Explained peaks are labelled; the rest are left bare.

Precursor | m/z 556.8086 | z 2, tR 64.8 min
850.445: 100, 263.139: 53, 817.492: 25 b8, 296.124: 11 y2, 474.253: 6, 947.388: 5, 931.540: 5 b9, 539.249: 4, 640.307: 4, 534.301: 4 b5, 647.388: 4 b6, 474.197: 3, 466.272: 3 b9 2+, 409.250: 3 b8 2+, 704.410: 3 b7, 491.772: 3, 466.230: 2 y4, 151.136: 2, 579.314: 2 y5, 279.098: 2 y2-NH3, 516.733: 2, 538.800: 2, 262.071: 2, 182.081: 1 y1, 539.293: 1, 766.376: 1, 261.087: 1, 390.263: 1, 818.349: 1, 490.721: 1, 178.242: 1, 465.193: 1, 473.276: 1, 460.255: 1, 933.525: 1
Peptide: HPLSVLGINY
P(correct): 99%
Chemical formula: C52H81N13O14; Calculated monoisotopic mass: 1111.6026 Da; Bond coverage: 5 of 9; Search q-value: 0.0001; Organism: Homo sapiens; Neutral mass: 1111.603 Da; Order not shown by the fragments: H1-V5

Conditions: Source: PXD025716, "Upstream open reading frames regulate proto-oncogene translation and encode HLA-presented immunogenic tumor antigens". The sample was obtained from Homo sapiens. Immunopeptidome study searching for HLA class I ligands derived from upstream open reading frames (uORFs) in malignant and benign tissues to find tumor-associated antigens. This deposit holds only benign CD34-enriched hematopoietic progenitor cells from five donors, each measured in 3 to 5 technical replicate injections. Conditions of this sample: material: CD34-enriched hematopoietic progenitor cells from mobilized blood; clinical group: benign (no hematological malignancy); extract: HLA class I peptides (W6/32 immunoaffinity); method: nano-LC-MS/MS, Orbitrap Fusion Lumos, CID, positive. Digestion enzyme: none used. Which fragmentation method? CID.